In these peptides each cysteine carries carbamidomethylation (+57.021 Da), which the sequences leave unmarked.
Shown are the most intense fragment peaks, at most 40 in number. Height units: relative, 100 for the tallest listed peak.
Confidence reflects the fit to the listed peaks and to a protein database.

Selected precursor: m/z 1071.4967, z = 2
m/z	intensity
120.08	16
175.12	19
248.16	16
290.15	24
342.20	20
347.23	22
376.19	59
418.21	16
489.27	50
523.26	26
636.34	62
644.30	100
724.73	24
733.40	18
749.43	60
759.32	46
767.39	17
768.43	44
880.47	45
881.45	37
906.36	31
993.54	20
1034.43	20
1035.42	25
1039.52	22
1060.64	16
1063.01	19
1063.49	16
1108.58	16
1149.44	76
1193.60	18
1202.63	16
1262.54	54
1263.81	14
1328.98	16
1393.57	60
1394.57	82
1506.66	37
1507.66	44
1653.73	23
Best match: FDLLFIMLDQM[Oxidation]DPEQDR (99%)
Mods: oxidation on M11 | Elemental formula: C94H144N22O31S2 | Explained intensity: 75% | Neutral mass: 2140.979 Da | Order not fixed by the main ion series: F1-L3, P13-E14
Annotated peaks: 644.30: y5, 1394.57: y11 isotope, 1149.44: y9, 636.34: b5, 1393.57: y11, 749.43: b6, 376.19: b3, 1262.54: y10, 489.27: b4, 759.32: y6, 880.47: b7, 1507.66: y12 isotope, 1506.66: y12, 906.36: y7, 1035.42: y8 isotope, 290.15: y2, 1653.73: y13, 1034.43: y8, 342.20: internal DLL, 993.54: b8, 175.12: y1, 1108.58: b9, 418.21: y3, 120.08: F immonium

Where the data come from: The sample material stems from Homo sapiens. The protease used was trypsin. Precursor fragmentation: HCD.